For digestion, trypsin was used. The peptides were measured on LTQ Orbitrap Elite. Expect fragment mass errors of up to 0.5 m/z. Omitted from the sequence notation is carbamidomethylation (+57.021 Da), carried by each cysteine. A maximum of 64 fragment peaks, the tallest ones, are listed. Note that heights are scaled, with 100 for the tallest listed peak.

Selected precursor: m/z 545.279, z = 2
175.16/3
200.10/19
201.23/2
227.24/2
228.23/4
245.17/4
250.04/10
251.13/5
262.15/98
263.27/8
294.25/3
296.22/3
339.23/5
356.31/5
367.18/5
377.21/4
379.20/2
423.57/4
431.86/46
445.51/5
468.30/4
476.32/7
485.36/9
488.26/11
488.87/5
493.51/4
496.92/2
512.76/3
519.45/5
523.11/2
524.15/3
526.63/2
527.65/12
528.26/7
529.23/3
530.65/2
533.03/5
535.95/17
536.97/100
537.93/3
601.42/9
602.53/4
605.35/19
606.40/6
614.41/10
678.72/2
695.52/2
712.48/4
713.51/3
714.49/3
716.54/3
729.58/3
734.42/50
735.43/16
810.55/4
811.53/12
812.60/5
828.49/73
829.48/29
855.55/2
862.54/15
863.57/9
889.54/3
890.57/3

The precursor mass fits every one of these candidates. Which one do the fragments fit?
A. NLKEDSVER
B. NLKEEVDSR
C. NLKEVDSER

NLKEEVDSR, labeled B.

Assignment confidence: 0.99
Ion assignments: [(175.16, "y1"), (200.10, "a2"), (228.23, "b2"), (245.17, "y2-NH3"), (262.15, "y2"), (339.23, "b3-NH3"), (356.31, "b3"), (377.21, "y3"), (431.86, "y7++"), (468.30, "b4-NH3"), (476.32, "y4"), (485.36, "b4"), (488.26, "y8++"), (605.35, "y5"), (606.40, "y5 iso1"), (614.41, "b5"), (695.52, "b6-H2O"), (713.51, "b6"), (734.42, "y6"), (735.43, "y6 iso1"), (810.55, "b7-H2O"), (811.53, "b7-NH3"), (812.60, "b7-NH3 iso1"), (828.49, "b7"), (829.48, "b7 iso1"), (862.54, "y7"), (863.57, "y7 iso1")]